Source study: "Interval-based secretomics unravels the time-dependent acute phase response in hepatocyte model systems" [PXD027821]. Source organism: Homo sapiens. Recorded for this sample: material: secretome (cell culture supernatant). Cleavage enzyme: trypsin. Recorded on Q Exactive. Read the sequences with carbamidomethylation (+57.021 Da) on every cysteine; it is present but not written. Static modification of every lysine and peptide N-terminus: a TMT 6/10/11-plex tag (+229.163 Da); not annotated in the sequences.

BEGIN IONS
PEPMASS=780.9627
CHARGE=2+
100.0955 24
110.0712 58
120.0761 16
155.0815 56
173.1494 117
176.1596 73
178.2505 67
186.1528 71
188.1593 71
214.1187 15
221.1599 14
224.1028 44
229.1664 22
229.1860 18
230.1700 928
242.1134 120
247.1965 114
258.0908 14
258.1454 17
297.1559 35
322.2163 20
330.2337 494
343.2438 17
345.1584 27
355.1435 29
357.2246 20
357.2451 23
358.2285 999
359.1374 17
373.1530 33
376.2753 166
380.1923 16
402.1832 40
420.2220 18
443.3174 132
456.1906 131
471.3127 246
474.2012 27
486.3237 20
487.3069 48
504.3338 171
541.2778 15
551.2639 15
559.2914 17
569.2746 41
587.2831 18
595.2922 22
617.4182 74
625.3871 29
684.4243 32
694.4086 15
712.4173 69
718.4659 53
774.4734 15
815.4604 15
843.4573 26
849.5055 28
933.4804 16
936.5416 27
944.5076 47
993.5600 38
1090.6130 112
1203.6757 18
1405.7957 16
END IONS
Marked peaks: b1+ = 358.23, intact tag = 230.17, a1+ = 330.23, b2+ = 471.31, y2+ = 504.33, y1+ = 376.28, a2+ = 443.32, internal PGS = 242.11, y8+ = 1090.61, y3+ = 617.42, b5+ = 712.42, internal PG = 155.08, y4+ = 718.47, y2-NH3+ = 487.31, b7+ = 944.51, internal PGS-H2O = 224.10, y7+ = 993.56, internal PGSM = 373.15, a5+ = 684.42, b4+ = 625.39, y5+ = 849.51, y6+ = 936.54, internal PGSMT = 474.20, b6+ = 843.46, y2-H2O+ = 486.32, internal PGSMTI = 587.28, b5-H2O+ = 694.41, a6+ = 815.46
Top candidate: QLPGSMTIQK
Confidence in the match: secure, 99%
Modified residues: only the fixed ones; Molecular formula: C63[13C]8H123N15[15N]2O19S; Error: -0.2 ppm; Matched intensity: 76%; Cleavages seen: 9 of 9; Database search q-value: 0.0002; Protein: Tubulin-specific chaperone E (TBCE, Q15813); Protein positions: 464-473; Taxon: Homo sapiens; Neutral mass: 1559.911 Da